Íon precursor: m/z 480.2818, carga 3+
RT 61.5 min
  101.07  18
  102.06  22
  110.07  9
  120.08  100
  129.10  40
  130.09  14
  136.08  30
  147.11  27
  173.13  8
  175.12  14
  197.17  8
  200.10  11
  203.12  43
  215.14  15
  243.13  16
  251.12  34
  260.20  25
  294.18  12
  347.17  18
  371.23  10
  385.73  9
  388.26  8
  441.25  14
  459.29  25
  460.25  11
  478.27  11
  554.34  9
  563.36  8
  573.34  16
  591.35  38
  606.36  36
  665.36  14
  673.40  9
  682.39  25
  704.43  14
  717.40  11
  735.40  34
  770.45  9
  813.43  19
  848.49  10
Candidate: KFTTLLEFAQLK 0.99
PTMs: none | Molecular formula: C69H111N15O18 | Mass error: +0.3 ppm | Intensity explained: 66% | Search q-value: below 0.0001 | Precursor neutral mass: 1437.824 Da
Interpreted peaks:
101.07: immonium Q
102.06: immonium E
120.08: immonium F
129.10: y1-H2O
130.09: y1-NH3
147.11: y1
200.10: internal-AQ
215.14: internal-TL
243.13: internal-LE
260.20: y2
347.17: internal-FAQ
371.23: y3-NH3
388.26: y3
459.29: y4
478.27: b4
563.36: a5
573.34: b5-H2O
591.35: b5
606.36: y5
704.43: b6
717.40: y6-H2O
735.40: y6
848.49: y7

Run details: organism=Maribacter sp. MAR_2009_72. enzyme=trypsin. MS/MS on Q Exactive HF, fragmentation by HCD.